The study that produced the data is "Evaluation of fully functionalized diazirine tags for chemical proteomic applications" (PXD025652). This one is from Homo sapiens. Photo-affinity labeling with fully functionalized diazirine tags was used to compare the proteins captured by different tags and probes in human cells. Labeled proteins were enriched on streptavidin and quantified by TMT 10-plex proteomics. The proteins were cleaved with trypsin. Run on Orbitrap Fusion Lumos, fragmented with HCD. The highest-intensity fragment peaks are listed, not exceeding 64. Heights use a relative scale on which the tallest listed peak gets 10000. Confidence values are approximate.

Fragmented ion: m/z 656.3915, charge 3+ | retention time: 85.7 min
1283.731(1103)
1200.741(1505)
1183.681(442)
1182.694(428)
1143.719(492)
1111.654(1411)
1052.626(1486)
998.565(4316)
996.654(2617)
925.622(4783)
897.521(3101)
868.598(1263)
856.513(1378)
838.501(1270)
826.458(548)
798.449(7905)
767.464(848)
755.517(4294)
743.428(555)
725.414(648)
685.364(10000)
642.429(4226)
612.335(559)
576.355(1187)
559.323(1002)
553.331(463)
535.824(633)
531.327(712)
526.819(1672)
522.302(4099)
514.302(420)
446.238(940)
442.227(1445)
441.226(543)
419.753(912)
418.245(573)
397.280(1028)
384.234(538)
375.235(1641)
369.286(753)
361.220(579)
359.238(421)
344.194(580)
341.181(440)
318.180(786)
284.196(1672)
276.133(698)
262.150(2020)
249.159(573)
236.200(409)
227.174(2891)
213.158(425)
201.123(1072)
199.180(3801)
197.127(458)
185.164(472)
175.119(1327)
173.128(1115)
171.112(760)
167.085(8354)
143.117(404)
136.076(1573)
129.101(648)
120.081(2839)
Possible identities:
1. ILGITSVTAITVLYFLSR | 99%
Mods: none; Molecular formula: C93H155N21O25; Calculated monoisotopic mass: 1966.1503 Da; Precursor mass error: +1.2 ppm; Share of listed intensity explained: 57%; Bond coverage: 14 of 17; Species: Homo sapiens; Measured neutral mass: 1966.153 Da
Fragment matches: 120.081 is immonium F | 136.076 is immonium Y | 143.117 is int LG-CO | 171.112 is int LG | 173.128 is int VT-CO | 175.119 is y_1 | 185.164 is int VL-CO | 199.180 is a_2 | 201.123 is int VT | 213.158 is int VL | 227.174 is b_2 | 262.150 is y_2 | 284.196 is b_3 | 369.286 is a_4 | 375.235 is y_3 | 397.280 is b_4 | 522.302 is y_4 | 685.364 is y_5 | 767.464 is b_8-H2O | 798.449 is y_6 | 838.501 is b_9-H2O | 856.513 is b_9 | 897.521 is y_7 | 998.565 is y_8 | 1052.626 is b_11-H2O | 1111.654 is y_9 | 1182.694 is y_10 | 1283.731 is y_11